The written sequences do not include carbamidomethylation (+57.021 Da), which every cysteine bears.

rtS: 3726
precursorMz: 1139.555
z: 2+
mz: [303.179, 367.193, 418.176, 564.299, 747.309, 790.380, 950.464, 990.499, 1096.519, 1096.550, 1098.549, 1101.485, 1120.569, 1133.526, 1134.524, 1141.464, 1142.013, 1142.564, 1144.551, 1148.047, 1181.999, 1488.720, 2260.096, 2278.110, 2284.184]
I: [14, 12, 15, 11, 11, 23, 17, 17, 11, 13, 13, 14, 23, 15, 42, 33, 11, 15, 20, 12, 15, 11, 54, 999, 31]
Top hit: NADKLVINYDNEVPEFNQR 60%
Measured neutral mass: 2277.095 Da
Peak annotations:
| m/z | ion |
|---|---|
| 2278.11 | precursor |
| 790.38 | y_6 |
| 303.18 | y_2 |
| 564.30 | y_4 |
| 1488.72 | b_13 |

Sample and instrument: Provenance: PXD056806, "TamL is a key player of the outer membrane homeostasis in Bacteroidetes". The biological source of the sample is Flavobacterium johnsoniae. Experimental condition: medium: CYE medium. Peptides were generated by digestion with trypsin. Instrument: timsTOF Pro.